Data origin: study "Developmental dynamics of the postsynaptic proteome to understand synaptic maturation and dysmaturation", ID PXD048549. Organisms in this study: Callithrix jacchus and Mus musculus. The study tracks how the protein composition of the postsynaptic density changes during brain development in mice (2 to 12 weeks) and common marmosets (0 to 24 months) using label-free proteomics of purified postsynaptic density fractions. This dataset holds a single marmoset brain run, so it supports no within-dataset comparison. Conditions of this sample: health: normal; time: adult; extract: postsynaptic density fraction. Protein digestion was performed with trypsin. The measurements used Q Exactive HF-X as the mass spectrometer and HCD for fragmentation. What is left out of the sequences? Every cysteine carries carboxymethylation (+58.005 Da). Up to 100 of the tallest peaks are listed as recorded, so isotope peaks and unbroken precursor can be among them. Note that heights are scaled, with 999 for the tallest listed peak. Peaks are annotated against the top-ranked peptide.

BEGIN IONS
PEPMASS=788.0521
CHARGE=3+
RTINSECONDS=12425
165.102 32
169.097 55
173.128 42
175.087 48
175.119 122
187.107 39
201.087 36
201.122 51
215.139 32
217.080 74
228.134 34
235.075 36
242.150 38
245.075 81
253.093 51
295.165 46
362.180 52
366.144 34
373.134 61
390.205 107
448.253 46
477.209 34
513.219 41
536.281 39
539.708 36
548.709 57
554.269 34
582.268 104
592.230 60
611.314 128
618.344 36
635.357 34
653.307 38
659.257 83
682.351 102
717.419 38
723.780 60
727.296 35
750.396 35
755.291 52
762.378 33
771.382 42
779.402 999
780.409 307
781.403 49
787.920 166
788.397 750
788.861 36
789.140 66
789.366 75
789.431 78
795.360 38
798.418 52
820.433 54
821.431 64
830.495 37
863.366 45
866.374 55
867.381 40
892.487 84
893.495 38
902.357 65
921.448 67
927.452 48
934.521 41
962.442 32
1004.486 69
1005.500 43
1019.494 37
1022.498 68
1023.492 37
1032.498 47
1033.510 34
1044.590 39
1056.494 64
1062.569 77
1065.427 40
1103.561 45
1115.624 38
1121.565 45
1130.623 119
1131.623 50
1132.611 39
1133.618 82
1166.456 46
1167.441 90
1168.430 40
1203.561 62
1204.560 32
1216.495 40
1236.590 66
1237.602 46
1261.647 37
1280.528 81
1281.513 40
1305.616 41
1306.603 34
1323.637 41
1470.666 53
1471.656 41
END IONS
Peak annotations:
  175.119 y1
  448.253 y4
  611.314 y5
  682.351 y6
  779.402 y7
  390.205 y7²⁺
  892.487 y8
  582.268 b5
  921.448 b8
  1022.498 b9
  1121.565 b10
  1236.590 b11
  1470.666 b13
  762.378 y7-NH3
  1004.486 b9-H2O
  1103.561 b10-H2O
  1305.616 b12-H2O
  653.307 b12-H2O²⁺
  780.409 y7 iso1
  893.495 y8 iso1
  1237.602 b11 iso1
Potential peptides:
#1 GCILHPELTVDSM(ox)IPAYATTR, confident, 99%
Mods: oxidation on M13 | Share of listed intensity explained: 36% | Precursor neutral mass: 2361.134 Da | Specificity: one end was not made by the enzyme